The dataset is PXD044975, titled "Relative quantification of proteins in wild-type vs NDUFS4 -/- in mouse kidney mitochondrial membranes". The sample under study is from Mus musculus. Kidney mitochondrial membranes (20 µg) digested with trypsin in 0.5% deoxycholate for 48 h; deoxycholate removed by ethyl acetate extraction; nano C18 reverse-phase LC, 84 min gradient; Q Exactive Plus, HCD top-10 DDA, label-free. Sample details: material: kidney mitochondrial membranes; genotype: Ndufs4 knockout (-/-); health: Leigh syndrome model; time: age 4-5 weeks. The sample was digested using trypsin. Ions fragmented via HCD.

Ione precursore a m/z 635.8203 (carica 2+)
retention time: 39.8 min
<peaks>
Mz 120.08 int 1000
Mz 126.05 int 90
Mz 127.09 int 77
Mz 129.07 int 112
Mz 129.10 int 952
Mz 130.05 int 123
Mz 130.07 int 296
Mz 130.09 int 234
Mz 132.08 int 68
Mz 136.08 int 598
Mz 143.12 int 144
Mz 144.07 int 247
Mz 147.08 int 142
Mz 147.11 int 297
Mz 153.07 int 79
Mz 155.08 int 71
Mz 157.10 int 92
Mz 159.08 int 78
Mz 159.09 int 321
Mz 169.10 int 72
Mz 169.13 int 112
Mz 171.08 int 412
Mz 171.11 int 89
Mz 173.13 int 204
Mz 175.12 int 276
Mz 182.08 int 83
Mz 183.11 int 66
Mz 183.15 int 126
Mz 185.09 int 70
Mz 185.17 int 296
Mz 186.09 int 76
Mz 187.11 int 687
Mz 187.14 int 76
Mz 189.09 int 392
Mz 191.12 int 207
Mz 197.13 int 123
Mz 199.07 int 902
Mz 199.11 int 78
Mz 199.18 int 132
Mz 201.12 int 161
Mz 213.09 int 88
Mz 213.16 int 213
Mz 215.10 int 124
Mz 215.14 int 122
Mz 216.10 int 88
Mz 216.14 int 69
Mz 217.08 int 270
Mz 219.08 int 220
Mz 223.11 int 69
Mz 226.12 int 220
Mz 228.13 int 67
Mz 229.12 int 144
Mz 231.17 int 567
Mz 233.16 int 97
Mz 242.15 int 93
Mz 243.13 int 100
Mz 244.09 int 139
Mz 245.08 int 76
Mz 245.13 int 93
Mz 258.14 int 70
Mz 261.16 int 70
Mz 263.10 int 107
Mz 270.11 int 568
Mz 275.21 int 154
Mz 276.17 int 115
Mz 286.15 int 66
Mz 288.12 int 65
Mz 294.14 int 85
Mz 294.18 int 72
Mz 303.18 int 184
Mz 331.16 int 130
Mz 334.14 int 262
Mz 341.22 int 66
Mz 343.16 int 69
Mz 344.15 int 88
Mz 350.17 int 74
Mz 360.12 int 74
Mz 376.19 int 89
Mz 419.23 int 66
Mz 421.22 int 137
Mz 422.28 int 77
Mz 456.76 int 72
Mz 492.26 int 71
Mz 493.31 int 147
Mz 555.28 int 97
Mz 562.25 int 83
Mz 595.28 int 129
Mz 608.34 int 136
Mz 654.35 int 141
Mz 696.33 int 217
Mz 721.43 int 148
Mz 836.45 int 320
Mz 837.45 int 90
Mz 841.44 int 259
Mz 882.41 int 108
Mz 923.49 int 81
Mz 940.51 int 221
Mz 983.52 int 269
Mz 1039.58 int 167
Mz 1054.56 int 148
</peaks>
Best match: DTAFDLDAFKK
Certainty: 99%
Modifications: none; Elemental formula: C58H87N13O19; Intensity explained: 36%; Backbone bonds with an ion: 9 of 10; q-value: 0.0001; Protein match: 2-oxoglutarate dehydrogenase complex component E1 (Ogdh, Q60597)
Marked peaks: {"147.11": "y1+", "275.21": "y2+", "422.28": "y3+", "493.31": "y4+", "608.34": "y5+", "721.43": "y6+", "836.45": "y7+", "983.52": "y8+", "492.26": "y8++", "1054.56": "y9+", "217.08": "b2+", "288.12": "b3+", "129.10": "y1-H2O+", "130.09": "y1-NH3+", "199.07": "b2-H2O+", "270.11": "b3-H2O+", "189.09": "a2+", "334.14": "internal AFD", "344.15": "internal DLD", "376.19": "internal FDL", "120.08": "immonium F"}